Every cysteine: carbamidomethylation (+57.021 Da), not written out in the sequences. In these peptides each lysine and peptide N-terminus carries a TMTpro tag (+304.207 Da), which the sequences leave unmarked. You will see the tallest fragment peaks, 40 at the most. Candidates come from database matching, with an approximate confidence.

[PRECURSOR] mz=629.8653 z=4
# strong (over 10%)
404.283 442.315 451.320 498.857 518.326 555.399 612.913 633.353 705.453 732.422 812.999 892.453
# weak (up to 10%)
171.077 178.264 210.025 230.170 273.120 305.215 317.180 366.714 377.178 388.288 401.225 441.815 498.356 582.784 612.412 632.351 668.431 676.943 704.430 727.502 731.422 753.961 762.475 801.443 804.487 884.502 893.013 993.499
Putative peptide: VNDVCTNGQDLIKK
Confidence: confident, 99%
Formula: C90[13C]21H189N23[15N]6O33S; Calculated monoisotopic mass: 2515.4250 Da; Error: +2.8 ppm; Neutral mass: 2515.432 Da; Order not fixed by the main ion series: none
Fragment assignments: [(273.120, "internal-TNG"), (305.215, "intact tag"), (404.283, "b1"), (442.315, "y2^2+"), (451.320, "y1"), (498.857, "y3^2+"), (518.326, "b2"), (555.399, "y4^2+"), (612.913, "y5^2+"), (633.353, "b3"), (668.431, "y6-NH3^2+"), (676.943, "y6^2+"), (704.430, "a4"), (705.453, "y7^2+"), (732.422, "b4"), (753.961, "y8-NH3^2+"), (762.475, "y8^2+"), (804.487, "y9-NH3^2+"), (812.999, "y9^2+"), (884.502, "y10-NH3^2+"), (892.453, "b5"), (893.013, "y10^2+"), (993.499, "b6")]

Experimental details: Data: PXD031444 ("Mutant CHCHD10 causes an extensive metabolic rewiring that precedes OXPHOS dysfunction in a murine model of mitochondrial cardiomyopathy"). Source species: Mus musculus. The sample was digested using trypsin. Data were collected with HCD fragmentation on Orbitrap Fusion Lumos.